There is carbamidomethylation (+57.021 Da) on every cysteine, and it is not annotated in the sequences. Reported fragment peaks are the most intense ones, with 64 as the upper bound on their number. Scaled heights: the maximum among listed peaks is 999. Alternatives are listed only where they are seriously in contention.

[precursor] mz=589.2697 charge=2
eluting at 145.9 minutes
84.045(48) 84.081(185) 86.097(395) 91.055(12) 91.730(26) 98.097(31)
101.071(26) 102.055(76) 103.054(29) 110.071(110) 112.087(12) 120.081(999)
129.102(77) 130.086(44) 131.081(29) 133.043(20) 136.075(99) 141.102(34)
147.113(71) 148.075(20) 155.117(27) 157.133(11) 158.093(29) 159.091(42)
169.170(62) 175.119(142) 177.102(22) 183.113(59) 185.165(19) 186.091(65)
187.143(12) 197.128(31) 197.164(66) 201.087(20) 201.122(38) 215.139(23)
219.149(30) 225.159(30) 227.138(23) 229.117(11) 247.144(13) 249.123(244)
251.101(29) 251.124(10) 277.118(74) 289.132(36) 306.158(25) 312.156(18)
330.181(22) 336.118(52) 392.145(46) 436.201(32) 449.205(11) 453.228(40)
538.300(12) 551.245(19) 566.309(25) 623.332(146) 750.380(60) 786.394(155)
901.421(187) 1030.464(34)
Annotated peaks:
mz,ion
120.081,Imm-F
86.097,Imm-L/I
249.123,a2
901.421,y7
786.394,y6
623.332,y5
175.119,y1
136.075,Imm-Y
102.055,Imm-E
277.118,b2
336.118,int DYG
84.045,Imm-E-H2O
392.145,b3
453.228,y3
289.132,y2-NH3
1030.464,y8
436.201,y3-NH3
158.093,y1-NH3
566.309,y4
306.158,y2
112.087,Imm-R-NH3
449.205,int DYGL
Call: FEDYGLFMR (99%)
Chemical formula: C55H76N12O15S | Calculated mass: 1176.5274 Da | Explained intensity: 66% | Bonds covered: 8 of 8 | Protein match: Heat shock protein 75 kDa, mitochondrial (TRAP1, Q12931) | Measured neutral mass: 1176.525 Da

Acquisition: Material from Homo sapiens was analysed. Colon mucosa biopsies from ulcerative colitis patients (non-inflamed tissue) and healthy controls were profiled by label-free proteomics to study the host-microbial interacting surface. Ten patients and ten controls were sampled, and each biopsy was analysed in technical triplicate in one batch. Conditions of this sample: material: colon mucosa biopsy (sigmoid); clinical group: ulcerative colitis (non-inflamed tissue); method: nanoLC C18, Q Exactive Plus, positive DDA, label-free. Ion dissociation was performed by HCD.